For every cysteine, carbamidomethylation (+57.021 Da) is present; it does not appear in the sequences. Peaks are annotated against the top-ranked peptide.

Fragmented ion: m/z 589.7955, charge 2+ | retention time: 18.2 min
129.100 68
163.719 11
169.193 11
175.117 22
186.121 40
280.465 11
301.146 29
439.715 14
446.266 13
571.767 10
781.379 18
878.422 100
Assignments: y1 = 175.117; b2 = 186.121; b3 = 301.146; y8 2+ = 439.715; y4 = 446.266; y7 = 781.379; y8 = 878.422
Best match: GKDPGYDASLR (confidence 99%)
Mods: none; Chemical formula: C50H79N15O18; Mass error: +3.1 ppm; Matched intensity: 68%; Cleavages seen: 5 of 10; Neutral mass: 1177.576 Da; Residues the ladder does not order: G1-K2, G5-D7, A8-L10

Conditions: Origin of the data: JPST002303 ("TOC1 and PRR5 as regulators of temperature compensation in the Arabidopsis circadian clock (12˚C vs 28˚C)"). The sample originates from Arabidopsis thaliana. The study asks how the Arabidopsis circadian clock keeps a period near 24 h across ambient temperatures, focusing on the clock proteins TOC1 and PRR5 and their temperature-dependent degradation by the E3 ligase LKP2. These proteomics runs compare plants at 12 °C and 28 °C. Protein cleavage by trypsin. Precursors were fragmented using HCD; instrument: Orbitrap Exploris 480.